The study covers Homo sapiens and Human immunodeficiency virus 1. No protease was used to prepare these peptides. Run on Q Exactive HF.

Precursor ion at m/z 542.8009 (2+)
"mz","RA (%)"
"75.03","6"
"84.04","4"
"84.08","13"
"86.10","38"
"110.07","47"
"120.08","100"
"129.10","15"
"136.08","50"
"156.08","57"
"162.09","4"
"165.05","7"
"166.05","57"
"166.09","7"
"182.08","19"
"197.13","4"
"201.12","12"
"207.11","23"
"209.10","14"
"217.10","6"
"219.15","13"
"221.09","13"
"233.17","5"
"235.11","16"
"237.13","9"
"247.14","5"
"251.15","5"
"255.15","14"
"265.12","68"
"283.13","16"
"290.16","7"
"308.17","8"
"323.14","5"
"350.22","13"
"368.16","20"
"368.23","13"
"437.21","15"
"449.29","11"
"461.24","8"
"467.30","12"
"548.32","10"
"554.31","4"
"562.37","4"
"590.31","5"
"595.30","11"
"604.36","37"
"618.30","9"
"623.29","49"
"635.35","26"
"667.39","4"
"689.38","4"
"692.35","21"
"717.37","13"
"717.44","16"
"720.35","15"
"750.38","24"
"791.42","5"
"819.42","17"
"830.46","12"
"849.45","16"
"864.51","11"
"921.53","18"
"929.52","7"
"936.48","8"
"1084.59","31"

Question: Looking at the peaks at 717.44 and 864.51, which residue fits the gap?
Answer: The two peaks differ by 147.07; this matches phenylalanine (F), residue mass 147.07.

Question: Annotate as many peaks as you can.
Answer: L/I immonium = 86.10, H immonium = 110.07, F immonium = 120.08, Y immonium = 136.08, y1 = 156.08, b2 = 221.09, y2-H2O = 237.13, int(LH) = 251.15, y2 = 255.15, y3-H2O = 350.22, b3 = 368.16, y3 = 368.23, y4-H2O = 449.29, y4 = 467.30, a5 = 590.31, y5 = 604.36, b5 = 618.30, a6 = 689.38, b6 = 717.37, y6 = 717.44, b7 = 830.46, y7 = 864.51, y8 = 921.53, b8 = 929.52, prec = 1084.59

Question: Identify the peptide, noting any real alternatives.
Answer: YGFLHVIVH - very high
Probable second peptide in the scan: HAVEWPVVM[Oxidation] (2+), giving y1 = 166.05, b2 = 209.10, y2 = 265.12, b3 = 308.17, b4 = 437.21, y4 = 461.24, b5 = 623.29, b6 = 720.35, b7 = 819.42